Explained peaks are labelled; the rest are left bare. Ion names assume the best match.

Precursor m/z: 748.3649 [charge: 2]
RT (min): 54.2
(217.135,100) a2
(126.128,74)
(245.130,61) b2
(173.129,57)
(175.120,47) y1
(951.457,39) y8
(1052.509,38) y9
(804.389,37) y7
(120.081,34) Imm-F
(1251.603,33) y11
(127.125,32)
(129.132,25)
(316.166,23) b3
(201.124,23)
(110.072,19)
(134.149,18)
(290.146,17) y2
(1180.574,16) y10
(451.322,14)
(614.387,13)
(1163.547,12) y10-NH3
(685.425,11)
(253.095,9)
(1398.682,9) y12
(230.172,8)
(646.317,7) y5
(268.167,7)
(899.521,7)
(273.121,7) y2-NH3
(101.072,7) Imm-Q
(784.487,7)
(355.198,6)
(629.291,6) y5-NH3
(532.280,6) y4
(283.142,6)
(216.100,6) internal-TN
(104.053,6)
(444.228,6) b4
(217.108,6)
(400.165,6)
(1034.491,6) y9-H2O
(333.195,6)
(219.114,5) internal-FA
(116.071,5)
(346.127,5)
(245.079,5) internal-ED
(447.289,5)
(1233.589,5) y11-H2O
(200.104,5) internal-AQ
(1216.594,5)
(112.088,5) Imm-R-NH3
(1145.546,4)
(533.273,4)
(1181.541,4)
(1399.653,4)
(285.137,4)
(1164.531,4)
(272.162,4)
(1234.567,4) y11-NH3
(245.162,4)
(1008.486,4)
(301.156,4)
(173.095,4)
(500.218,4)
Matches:
1. PFAQTFGTNLEDR 99%
Elemental formula: C66H98N18O22 | Bonds covered: 10 of 12 | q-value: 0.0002 | Source protein: Microtubule-associated protein 2 (Map2, P20357) | Position in protein: 223-235 | Protein's organism: Mus musculus | Cleavage: one end was not made by the enzyme

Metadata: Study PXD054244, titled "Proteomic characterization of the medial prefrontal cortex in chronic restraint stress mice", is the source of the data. The sample analysed here came from Mus musculus. Experimental condition: material: medial prefrontal cortex. Digestion enzyme: trypsin. Acquired on Orbitrap Fusion Lumos.